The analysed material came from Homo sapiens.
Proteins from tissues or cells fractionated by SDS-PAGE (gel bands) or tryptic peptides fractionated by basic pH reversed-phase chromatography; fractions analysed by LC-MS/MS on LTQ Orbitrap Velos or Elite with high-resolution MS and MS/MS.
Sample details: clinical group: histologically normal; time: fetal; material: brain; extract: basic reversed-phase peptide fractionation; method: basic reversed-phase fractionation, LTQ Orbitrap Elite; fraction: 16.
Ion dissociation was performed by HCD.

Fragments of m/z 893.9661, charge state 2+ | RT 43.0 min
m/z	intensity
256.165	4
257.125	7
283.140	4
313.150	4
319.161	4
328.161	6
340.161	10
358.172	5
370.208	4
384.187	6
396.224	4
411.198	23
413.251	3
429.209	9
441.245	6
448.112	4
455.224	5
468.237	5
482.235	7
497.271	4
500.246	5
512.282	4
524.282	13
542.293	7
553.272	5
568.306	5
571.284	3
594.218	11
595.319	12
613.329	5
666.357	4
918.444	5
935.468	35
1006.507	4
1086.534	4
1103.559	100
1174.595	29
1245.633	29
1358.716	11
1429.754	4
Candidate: TAGGAALAAPAPGPGSGGPGPR, probability 90%
Chemical formula: C76H123N25O25; Theoretical neutral mass: 1785.9122 Da; Error: +3.0 ppm; Source protein: Protein phosphatase 1 regulatory subunit 14B (PPP1R14B, Q96C90); Residues: 6-27; Species: Homo sapiens; Neutral mass: 1785.918 Da; Order not fixed by the main ion series: T1-A5, P12-R22
Peak annotations: 256.165 internal AAL | 257.125 internal AGGA | 340.161 b5-H2O | 358.172 b5 | 411.198 b6-H2O | 429.209 b6 | 468.237 y11^2 | 524.282 b7-H2O | 542.293 b7 | 595.319 b8-H2O | 613.329 b8 | 666.357 b9-H2O | 918.444 y11-NH3 | 935.468 y11 | 1006.507 y12 | 1086.534 y13-NH3 | 1103.559 y13 | 1174.595 y14 | 1245.633 y15 | 1358.716 y16 | 1429.754 y17